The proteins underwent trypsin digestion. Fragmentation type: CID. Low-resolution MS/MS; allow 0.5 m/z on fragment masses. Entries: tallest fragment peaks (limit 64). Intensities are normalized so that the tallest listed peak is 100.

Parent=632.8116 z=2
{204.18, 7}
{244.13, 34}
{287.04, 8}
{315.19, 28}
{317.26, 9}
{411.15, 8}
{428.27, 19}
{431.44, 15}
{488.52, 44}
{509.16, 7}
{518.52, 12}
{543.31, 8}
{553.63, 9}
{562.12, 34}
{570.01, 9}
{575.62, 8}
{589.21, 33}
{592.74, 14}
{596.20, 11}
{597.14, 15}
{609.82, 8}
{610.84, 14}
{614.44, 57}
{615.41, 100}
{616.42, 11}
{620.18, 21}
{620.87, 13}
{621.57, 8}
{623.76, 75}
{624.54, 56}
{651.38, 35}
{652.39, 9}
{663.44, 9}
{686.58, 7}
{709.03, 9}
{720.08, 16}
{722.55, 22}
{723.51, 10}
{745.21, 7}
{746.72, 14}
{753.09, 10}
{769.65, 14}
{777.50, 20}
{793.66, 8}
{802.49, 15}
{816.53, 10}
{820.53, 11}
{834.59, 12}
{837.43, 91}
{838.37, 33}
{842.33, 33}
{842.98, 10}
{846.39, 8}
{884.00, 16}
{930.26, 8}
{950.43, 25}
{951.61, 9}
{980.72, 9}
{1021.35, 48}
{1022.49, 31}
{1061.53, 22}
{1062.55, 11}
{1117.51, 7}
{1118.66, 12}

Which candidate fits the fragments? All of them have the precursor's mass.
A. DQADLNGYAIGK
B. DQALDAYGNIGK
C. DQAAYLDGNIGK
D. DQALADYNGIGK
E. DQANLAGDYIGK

It's B: DQALDAYGNIGK. For the b and y ions, the match counts are 11 for A, 19 for B, 13 for C, 15 for D and 11 for E.

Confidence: confident, 99%
Peak assignments:
204.18,y2
317.26,y3
431.44,y4
488.52,y5
651.38,y6
722.55,y7
837.43,y8
950.43,y9
1021.35,y10
575.62,y11^2
244.13,b2
315.19,b3
428.27,b4
543.31,b5
614.44,b6
777.50,b7
834.59,b8
1061.53,b10
1118.66,b11
820.53,y8-NH3
411.15,b4-NH3
596.20,b6-H2O
816.53,b8-H2O
287.04,a3
623.76,precursor-H2O^2
652.39,y6 13C
723.51,y7 13C
838.37,y8 13C
951.61,y9 13C
1022.49,y10 13C
1062.55,b10 13C